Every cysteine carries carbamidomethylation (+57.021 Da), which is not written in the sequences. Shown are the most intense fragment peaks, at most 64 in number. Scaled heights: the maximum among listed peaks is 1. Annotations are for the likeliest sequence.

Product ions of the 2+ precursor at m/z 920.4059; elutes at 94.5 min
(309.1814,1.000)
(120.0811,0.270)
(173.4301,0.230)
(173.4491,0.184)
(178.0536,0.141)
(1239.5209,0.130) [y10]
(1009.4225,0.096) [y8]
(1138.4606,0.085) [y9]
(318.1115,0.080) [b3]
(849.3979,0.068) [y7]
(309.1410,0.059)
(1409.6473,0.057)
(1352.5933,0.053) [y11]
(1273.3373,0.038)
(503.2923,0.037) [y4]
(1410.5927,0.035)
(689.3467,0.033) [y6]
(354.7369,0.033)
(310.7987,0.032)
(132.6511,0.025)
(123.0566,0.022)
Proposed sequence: MADLGLTECCGESQLR
Confidence in the match: almost certain
Alternatives: nothing close
Mods: only the fixed ones | Elemental formula: C72H122N22O28S3 | Precursor error: +0.6 ppm | Share of listed intensity explained: 22% | Bonds covered: 8 of 15 | Precursor neutral mass: 1838.797 Da | Order taken from the database: M1-D3, L4-G5, G11-E12, S13-R16

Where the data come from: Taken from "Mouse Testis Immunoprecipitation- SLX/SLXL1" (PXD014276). Sampled organism(s): Mus musculus. Recorded for this sample: material: testis lysate; treatment: SLX/SLXL1 antibody immunoprecipitation. The proteins were cleaved with trypsin. Fragmentation was done with HCD.